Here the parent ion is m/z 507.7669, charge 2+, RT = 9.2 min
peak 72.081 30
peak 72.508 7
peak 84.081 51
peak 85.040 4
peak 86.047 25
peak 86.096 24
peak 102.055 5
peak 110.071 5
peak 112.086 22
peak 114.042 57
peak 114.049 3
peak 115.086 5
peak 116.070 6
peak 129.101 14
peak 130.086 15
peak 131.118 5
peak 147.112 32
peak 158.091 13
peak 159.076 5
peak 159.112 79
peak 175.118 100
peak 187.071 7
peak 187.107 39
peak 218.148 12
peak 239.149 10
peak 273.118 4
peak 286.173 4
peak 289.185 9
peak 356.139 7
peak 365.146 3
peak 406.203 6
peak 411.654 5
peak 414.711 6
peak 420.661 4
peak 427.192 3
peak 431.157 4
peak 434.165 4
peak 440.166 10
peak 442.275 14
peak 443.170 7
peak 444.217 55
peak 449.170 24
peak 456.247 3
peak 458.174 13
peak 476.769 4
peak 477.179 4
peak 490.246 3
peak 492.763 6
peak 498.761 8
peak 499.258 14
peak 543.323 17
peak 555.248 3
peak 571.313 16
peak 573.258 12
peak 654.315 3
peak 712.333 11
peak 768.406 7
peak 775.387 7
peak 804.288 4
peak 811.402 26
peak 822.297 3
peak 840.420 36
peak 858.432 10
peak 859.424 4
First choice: SVVREPGDR
Certainty: almost certain
Modifications: none; Elemental formula: C41H71N15O15; Calculated monoisotopic mass: 1013.5254 Da; Precursor error: -6.1 ppm; Matched intensity: 54%; Bonds covered: 5 of 8; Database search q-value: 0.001; Protein: Transcription termination/antitermination protein NusA (nusA, A0A0K2GIS2); Position in protein: 224-232; Protein's organism: Nitrospira moscoviensis; Stretches of unproven order: S1-V2, P6-D8
Explained peaks:
peak 72.081 30 = imm V
peak 72.508 7 = ?
peak 84.081 51 = ?
peak 85.040 4 = ?
peak 86.047 25 = ?
peak 86.096 24 = ?
peak 102.055 5 = imm E
peak 110.071 5 = ?
peak 112.086 22 = imm R-NH3
peak 114.042 57 = ?
peak 114.049 3 = ?
peak 115.086 5 = ?
peak 116.070 6 = ?
peak 129.101 14 = ?
peak 130.086 15 = ?
peak 131.118 5 = ?
peak 147.112 32 = ?
peak 158.091 13 = y1-NH3+
peak 159.076 5 = ?
peak 159.112 79 = a2+
peak 175.118 100 = y1+
peak 187.071 7 = ?
peak 187.107 39 = b2+
peak 218.148 12 = ?
peak 239.149 10 = ?
peak 273.118 4 = y2-NH3+
peak 286.173 4 = b3+
peak 289.185 9 = ?
peak 356.139 7 = ?
peak 365.146 3 = ?
peak 406.203 6 = y7-NH3++
peak 411.654 5 = ?
peak 414.711 6 = ?
peak 420.661 4 = ?
peak 427.192 3 = y4-NH3+
peak 431.157 4 = ?
peak 434.165 4 = ?
peak 440.166 10 = ?
peak 442.275 14 = b4+
peak 443.170 7 = ?
peak 444.217 55 = y4+
peak 449.170 24 = ?
peak 456.247 3 = ?
peak 458.174 13 = ?
peak 476.769 4 = ?
peak 477.179 4 = ?
peak 490.246 3 = ?
peak 492.763 6 = ?
peak 498.761 8 = prec-H2O++
peak 499.258 14 = prec-NH3++
peak 543.323 17 = a5+
peak 555.248 3 = y5-H2O+
peak 571.313 16 = b5+
peak 573.258 12 = y5+
peak 654.315 3 = ?
peak 712.333 11 = y6-NH3+
peak 768.406 7 = ?
peak 775.387 7 = ?
peak 804.288 4 = ?
peak 811.402 26 = y7-NH3+
peak 822.297 3 = ?
peak 840.420 36 = b8+
peak 858.432 10 = ?
peak 859.424 4 = ?

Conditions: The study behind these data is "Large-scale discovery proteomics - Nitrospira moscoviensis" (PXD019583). The sample was prepared from Nitrospira moscoviensis. Digestion: trypsin. The instrument in this experiment was Q Exactive.